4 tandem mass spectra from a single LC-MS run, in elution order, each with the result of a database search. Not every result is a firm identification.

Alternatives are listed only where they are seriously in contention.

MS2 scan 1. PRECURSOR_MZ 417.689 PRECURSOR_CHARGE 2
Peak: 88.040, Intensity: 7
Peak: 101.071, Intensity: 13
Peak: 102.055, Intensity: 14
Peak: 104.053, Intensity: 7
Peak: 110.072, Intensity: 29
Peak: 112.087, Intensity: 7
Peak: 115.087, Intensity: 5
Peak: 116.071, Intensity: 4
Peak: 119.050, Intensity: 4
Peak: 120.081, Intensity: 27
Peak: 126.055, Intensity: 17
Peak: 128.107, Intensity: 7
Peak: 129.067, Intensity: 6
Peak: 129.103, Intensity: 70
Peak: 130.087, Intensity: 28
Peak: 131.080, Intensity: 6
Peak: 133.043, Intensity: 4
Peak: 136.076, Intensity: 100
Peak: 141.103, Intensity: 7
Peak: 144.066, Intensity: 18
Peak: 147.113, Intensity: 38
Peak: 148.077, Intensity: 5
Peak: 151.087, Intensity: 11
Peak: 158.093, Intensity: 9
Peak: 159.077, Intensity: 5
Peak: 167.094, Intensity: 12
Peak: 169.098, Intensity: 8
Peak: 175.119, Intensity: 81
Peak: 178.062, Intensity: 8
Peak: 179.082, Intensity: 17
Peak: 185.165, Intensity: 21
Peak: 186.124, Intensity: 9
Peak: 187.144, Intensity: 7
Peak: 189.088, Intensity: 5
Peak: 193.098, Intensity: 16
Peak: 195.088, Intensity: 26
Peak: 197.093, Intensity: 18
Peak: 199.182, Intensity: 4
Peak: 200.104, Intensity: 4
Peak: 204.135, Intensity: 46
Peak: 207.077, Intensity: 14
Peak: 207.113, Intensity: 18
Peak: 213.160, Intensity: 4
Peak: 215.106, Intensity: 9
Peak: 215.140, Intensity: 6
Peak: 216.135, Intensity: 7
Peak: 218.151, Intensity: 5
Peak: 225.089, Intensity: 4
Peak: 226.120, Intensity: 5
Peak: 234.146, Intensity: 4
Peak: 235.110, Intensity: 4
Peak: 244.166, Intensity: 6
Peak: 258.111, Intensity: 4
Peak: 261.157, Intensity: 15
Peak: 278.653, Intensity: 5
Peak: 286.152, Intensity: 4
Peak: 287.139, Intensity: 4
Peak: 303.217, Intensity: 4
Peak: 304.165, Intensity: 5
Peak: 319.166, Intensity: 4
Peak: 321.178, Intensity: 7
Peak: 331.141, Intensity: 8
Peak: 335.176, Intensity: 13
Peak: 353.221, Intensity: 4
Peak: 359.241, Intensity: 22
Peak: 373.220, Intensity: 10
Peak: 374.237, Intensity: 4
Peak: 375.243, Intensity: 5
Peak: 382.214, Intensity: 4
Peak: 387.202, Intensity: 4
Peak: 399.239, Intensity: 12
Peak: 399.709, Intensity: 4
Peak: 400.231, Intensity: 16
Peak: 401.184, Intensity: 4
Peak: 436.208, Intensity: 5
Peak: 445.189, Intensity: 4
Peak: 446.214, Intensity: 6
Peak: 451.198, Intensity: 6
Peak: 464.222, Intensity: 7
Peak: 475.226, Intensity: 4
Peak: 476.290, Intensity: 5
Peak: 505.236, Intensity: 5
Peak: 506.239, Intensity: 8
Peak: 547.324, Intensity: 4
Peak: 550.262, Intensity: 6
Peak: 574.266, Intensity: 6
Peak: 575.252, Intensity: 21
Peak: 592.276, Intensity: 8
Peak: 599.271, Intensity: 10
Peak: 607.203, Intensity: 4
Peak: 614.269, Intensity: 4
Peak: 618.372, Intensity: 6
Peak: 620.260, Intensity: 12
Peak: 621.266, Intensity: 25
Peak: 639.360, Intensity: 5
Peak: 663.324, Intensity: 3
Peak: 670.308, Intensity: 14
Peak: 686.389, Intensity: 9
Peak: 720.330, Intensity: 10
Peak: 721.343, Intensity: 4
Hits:
* YAYDSSK as its M+1 isotope: 0.95
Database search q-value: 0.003
Source protein: BPTI/Kunitz inhibitor domain-containing protein (A0A8R2HUX2)
Residues the ladder does not order: none
Fragment annotation: 136.08 imm. Y | 129.10 y1-H2O | 147.11 y1 | 130.09 y1-NH3 | 207.11 a2 | 670.31 y6 | 599.27 y5 | 88.04 imm. D | 216.14 y2-H2O | 321.18 y3 | 436.21 y4 | 234.15 y2 | 235.11 b2

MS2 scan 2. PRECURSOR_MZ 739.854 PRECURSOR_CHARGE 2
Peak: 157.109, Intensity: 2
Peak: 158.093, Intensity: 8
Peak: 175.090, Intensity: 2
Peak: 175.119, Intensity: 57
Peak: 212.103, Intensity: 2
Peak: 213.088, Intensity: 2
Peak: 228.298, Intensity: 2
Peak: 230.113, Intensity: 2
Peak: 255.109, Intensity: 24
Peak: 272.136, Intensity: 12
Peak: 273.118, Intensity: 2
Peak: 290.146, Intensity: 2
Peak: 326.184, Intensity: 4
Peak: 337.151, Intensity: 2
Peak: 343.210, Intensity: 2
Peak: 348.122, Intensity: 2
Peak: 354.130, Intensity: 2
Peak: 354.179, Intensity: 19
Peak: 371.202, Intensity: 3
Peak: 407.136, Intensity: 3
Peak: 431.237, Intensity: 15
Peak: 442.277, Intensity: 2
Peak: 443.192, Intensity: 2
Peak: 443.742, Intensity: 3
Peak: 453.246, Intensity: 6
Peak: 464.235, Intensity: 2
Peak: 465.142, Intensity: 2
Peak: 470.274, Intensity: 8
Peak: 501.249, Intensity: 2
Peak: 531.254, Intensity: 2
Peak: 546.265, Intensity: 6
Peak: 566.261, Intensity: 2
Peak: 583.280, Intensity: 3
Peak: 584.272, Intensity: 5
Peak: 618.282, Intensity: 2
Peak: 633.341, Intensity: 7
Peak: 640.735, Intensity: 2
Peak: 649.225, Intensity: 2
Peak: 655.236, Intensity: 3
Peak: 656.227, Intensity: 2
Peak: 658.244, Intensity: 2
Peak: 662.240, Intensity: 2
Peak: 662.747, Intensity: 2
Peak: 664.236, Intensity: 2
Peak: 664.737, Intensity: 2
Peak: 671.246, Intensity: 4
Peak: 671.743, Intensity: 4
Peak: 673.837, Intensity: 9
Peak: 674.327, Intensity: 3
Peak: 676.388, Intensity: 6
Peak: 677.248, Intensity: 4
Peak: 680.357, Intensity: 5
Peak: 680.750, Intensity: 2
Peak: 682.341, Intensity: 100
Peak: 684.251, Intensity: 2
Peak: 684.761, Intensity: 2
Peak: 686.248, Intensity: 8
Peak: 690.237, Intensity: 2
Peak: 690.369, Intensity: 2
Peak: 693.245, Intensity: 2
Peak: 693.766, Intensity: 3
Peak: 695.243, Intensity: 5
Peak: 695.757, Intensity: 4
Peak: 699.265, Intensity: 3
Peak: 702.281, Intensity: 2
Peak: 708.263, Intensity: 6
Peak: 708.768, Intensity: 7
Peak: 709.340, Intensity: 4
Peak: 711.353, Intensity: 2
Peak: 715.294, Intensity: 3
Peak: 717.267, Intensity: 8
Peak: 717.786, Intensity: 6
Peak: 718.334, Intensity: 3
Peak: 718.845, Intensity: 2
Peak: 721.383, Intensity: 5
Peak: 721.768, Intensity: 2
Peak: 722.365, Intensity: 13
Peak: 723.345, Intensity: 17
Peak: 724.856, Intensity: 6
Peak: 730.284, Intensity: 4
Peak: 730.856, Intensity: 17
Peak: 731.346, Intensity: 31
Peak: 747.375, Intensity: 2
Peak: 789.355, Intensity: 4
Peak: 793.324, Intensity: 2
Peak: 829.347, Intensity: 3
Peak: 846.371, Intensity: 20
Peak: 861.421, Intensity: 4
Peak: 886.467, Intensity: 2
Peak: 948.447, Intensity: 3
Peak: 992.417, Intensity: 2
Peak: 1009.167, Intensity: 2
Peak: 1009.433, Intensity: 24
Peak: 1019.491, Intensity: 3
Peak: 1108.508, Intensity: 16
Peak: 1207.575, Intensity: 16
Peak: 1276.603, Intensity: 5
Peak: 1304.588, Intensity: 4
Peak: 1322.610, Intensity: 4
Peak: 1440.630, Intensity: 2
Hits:
* DRVVYGGNSAD[Dehydrated]STR: 0.40
* DRVVYGGNSADST[Dehydrated]R: 0.35
* DRVVYGGNSADS[Dehydrated]TR: 0.20
Fragment annotation for the first candidate: 682.34 y13^2 | 175.12 y1 | 731.35 parent-NH3^2 | 255.11 b2-NH3 | 1009.43 y10 | 846.37 y9 | 354.18 b3-NH3 | 730.86 parent-H2O^2 | 1108.51 y11 | 1207.58 y12 | 272.14 b2 | 673.84 y13-NH3^2 | 470.27 b4 | 158.09 y1-NH3 | 633.34 b5 | 453.25 b4-NH3 | 789.36 y8 | 1304.59 b13 | 861.42 b8 | 829.35 y9-NH3 | 371.20 b3 | 1019.49 b10 | 948.45 b9 | 715.29 y7-NH3 | 618.28 y6 | 343.21 a3 | 690.37 b6 | 747.38 b7 | 273.12 int. NSA | 157.11 y1-H2O | 531.25 y5 | 501.25 b10-H2O^2 | 443.19 y4-NH3 | 442.28 a4 | 992.42 y10-NH3

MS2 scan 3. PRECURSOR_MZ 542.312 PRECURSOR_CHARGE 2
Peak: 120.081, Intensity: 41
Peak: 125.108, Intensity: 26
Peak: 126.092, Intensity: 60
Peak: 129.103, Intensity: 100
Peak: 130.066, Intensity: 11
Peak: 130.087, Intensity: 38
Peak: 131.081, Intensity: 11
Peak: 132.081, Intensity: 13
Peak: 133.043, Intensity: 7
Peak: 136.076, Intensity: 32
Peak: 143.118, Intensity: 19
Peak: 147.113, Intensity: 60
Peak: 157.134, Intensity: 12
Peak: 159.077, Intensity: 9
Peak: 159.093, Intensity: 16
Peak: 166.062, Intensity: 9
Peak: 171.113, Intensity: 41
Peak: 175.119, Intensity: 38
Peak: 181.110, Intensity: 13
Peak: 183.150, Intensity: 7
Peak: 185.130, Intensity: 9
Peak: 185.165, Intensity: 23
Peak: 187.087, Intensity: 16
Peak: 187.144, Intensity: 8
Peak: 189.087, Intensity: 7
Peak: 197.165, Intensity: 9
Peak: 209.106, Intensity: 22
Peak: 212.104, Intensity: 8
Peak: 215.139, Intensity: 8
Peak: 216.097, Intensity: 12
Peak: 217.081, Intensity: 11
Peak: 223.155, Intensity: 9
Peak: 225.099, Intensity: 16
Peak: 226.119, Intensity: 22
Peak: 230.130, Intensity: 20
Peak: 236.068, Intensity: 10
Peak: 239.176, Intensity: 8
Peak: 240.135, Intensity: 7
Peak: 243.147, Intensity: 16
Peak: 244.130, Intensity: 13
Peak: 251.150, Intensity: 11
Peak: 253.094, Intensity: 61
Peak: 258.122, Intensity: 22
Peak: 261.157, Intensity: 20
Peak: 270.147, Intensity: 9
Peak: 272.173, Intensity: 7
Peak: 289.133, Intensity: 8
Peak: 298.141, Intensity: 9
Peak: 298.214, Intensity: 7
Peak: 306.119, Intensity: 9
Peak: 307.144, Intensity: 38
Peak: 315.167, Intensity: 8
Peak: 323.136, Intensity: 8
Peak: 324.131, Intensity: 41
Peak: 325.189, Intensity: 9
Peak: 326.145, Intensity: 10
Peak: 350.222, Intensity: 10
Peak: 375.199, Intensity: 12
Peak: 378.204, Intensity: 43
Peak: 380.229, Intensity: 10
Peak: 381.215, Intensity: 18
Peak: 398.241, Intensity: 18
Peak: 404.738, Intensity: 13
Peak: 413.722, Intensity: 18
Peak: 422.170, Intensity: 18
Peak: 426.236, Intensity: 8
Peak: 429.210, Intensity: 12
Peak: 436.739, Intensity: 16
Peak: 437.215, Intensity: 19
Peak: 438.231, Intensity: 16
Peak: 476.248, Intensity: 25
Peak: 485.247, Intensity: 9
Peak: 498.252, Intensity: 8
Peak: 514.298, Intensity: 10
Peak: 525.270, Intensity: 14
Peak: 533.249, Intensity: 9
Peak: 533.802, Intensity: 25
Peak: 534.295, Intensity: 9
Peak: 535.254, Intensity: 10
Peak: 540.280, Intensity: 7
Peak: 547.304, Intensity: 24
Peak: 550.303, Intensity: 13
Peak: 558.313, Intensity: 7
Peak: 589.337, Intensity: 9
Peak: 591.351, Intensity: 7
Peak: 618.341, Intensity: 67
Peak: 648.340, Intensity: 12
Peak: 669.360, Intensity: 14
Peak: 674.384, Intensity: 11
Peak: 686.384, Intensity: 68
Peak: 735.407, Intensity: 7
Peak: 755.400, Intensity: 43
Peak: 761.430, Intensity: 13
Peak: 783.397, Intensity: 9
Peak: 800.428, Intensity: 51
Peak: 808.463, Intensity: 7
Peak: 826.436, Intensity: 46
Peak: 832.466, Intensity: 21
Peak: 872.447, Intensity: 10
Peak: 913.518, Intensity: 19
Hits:
* [Acetyl]-KLNPLTNNK: 0.90
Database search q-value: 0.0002
Residues the ladder does not order: none
Fragment annotation: 129.10 y1-H2O | 686.38 y6 | 147.11 y1 | 800.43 y7 | 171.11 b1 | 130.09 y1-NH3 | 533.80 parent-NH3^2 | 476.25 y4 | 261.16 y2 | 143.12 a1 | 913.52 y8 | 381.22 b3-NH3 | 398.24 b3 | 243.15 y2-H2O | 669.36 y6-NH3 | 244.13 y2-NH3 | 375.20 y3 | 380.23 b3-H2O | 589.34 y5 | 783.40 y7-NH3 | 325.19 int. LNP | 426.24 int. NPLT | 540.28 int. PLTNN | 591.35 b5-NH3

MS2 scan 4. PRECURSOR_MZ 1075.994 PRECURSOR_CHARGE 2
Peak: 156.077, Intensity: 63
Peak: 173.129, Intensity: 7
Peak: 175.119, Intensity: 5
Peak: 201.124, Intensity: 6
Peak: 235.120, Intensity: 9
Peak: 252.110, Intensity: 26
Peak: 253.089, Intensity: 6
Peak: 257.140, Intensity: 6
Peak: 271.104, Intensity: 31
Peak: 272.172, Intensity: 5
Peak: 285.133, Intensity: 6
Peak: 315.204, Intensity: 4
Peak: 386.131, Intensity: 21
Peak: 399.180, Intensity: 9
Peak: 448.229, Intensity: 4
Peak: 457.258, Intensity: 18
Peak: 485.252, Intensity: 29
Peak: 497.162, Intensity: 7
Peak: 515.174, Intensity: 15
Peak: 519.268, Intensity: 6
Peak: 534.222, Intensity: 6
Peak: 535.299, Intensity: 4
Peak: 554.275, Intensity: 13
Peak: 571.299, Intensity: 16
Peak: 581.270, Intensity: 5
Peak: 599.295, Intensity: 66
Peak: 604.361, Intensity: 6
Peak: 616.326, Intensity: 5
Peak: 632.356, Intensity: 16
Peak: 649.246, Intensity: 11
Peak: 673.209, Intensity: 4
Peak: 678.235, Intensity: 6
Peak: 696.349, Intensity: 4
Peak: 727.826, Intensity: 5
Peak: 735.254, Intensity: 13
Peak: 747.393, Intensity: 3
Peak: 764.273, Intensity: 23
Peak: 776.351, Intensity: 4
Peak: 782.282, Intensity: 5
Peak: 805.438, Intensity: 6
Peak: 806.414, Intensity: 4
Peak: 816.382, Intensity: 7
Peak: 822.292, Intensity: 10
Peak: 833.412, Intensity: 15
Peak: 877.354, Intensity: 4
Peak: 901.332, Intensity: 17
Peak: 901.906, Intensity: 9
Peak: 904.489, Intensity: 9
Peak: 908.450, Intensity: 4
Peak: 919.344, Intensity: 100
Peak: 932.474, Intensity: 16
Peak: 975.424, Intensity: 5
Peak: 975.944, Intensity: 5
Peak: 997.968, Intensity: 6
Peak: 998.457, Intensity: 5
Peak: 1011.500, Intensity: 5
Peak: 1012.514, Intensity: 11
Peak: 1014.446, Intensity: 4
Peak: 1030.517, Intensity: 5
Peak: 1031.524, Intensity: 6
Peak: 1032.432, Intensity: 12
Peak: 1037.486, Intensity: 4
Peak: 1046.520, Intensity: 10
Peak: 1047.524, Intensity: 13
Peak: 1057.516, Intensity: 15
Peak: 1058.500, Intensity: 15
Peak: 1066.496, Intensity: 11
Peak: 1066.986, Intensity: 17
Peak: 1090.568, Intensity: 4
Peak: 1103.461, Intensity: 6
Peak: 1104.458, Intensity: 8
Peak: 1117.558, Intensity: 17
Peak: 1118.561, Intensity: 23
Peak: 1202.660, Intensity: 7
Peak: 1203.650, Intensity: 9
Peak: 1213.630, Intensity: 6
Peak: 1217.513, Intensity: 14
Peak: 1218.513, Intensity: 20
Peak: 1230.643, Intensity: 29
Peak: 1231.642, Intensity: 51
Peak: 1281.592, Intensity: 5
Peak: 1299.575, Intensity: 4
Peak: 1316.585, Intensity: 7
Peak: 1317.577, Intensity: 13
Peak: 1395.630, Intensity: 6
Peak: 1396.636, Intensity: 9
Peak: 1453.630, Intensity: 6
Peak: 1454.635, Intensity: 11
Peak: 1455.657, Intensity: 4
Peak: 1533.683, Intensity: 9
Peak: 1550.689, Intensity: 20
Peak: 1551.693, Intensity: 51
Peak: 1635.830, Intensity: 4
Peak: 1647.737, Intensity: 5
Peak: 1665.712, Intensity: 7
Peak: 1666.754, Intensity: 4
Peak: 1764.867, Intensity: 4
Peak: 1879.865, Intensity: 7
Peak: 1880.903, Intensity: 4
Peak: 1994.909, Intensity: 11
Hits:
* SLFHNPHVNALPSGYEDDH as its M+2 isotope: 0.90
* SLFHNPHVN[Deamidated]ALPSGYEDDH as its M+1 isotope: 0.10
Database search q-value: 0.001
Source protein: Cytochrome c oxidase subunit (A9XIJ9)
Residues the ladder does not order: S1-L2, F3-H4
Fragment annotation for the first candidate: 919.34 y8 | 599.30 b5 | 156.08 y1 | 1551.69 y14 isotope | 1231.64 b11 isotope | 271.10 y2 | 485.25 b4 | 1230.64 b11 | 252.11 int. HN | 1118.56 b10 isotope | 386.13 y3 | 1218.51 y11 isotope | 1550.69 y14 | 457.26 a4 | 1117.56 b10 | 901.33 y8-H2O | 571.30 a5 | 932.47 b8 | 632.36 int. PHVNAL | 515.17 y4 | 833.41 b7 | 1217.51 y11 | 735.25 y6 | 1317.58 y12 isotope | 1047.52 b9 isotope | 1032.43 y9 | 1454.64 y13 isotope | 649.25 int. PSGYED | 1046.52 b9 | 822.29 y7 | 399.18 int. FHN | 235.12 int. PH | 1104.46 y10 isotope | 173.13 a2 | 1316.59 y12 | 497.16 y4-H2O | 816.38 b7-NH3 | 201.12 b2 | 534.22 int. PSGYE | 519.27 int. PHVNA | 285.13 int. FH | 1103.46 y10 | 1453.63 y13 | 257.14 int. FH-CO | 678.24 y5 | 696.35 b6 | 448.23 int. NPHV

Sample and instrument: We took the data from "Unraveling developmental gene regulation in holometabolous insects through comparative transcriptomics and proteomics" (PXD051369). The sample was taken from Bombyx mori. Sample details: material: whole animal; time: pupa, day 3 post-pupation; stage: pupa. The peptides result from digestion with trypsin. MS2 spectra: HCD, acquired on Orbitrap Exploris 480.